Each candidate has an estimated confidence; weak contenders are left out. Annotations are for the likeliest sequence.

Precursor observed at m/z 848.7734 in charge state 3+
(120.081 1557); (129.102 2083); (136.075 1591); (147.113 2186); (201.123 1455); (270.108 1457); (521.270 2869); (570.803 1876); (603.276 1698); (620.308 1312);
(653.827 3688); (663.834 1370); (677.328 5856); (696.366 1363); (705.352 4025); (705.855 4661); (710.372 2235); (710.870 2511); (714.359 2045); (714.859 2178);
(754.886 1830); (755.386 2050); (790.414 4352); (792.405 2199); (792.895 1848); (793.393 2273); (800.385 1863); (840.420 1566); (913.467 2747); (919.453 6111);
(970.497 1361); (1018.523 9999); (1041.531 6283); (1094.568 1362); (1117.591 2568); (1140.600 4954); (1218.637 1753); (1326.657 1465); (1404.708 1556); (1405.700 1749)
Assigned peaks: 147.113 y(1) +K, 620.308 y(5), 677.328 y(6) +G, 790.414 y(7) +I, 919.453 y(8) +E, 1018.523 y(9) +V, 1117.591 y(10) +V, 1218.637 y(11) +T, 1404.708 y(13) +GE, 800.385 b(8), 913.467 b(9) +L, 970.497 b(10) +G, 1041.531 b(11) +A, 521.270 b(11) 2+, 1140.600 b(12) +V, 570.803 b(12) 2+, 1326.657 b(14) +GE, 663.834 b(14) 2+, 714.359 b(15) 2+ +T, 129.102 y(1)-H2O, 603.276 y(5)-NH3, 705.352 b(15)-H2O 2+, 754.886 b(16)-H2O 2+, 755.386 b(16)-NH3 2+, 201.123 internal TV, 705.855 b(15)-H2O 2+ M+1, 714.859 b(15) 2+ M+1, 1405.700 y(13) M+1
Proposed sequence: ATEGGREVLGAVGETVVEIGENMVK, probability 99%
Modified residues: none; Formula: C107H182N30O39S; Error: +3.2 ppm; Bonds covered: 13 of 24; Precursor neutral mass: 2543.298 Da; Residues whose order the peaks leave open: A1-V8, G13-E14, E21-V24

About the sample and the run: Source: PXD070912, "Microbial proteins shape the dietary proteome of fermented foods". Sample details: material: tempeh; extract: SDS lysate, S-Trap tryptic peptides. The peptides result from digestion with trypsin. Measured on Orbitrap Exploris 480 (HCD).